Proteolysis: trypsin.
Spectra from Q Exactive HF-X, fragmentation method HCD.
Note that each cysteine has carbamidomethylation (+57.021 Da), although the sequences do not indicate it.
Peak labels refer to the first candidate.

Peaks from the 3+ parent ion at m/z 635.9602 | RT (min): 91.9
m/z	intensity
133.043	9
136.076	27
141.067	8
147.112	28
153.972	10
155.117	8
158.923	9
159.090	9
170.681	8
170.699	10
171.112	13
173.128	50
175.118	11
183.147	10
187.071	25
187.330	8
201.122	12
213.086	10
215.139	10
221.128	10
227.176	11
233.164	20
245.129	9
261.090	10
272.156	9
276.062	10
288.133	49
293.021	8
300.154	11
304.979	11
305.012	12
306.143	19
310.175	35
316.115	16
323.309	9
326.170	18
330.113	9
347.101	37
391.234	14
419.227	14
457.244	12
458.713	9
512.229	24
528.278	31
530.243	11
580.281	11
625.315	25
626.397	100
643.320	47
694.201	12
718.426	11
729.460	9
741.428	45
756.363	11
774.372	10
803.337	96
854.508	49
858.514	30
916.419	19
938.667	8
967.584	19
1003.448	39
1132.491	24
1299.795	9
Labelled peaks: C(cam) immonium = 133.043, Y immonium = 136.076, y1 = 147.112, b2 = 171.112, a3 = 272.156, b3 = 300.154, y2 = 310.175, internal GEE = 316.115, internal CN[Deamidated]A = 347.101, y3 = 457.244, y7++ = 458.713, b5-H2O = 512.229, y4 = 528.278, b5 = 530.243, b6-H2O = 625.315, b6 = 643.320, b7-H2O = 756.363, b7 = 774.372, y6 = 803.337, y7 = 916.419, y8 = 1003.448, y9 = 1132.491
Interpretation: LGEETLMESLCN[Deamidated]AFYK
Match confidence: 99%
Formula: C83H128N18O29S2; Precursor error: +2.7 ppm; Matched intensity: 42%; Backbone bonds with an ion: 12 of 15; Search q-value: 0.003; Precursor neutral mass: 1904.859 Da; Residues the ladder does not order: L1-G2, E4-T5, C11-N12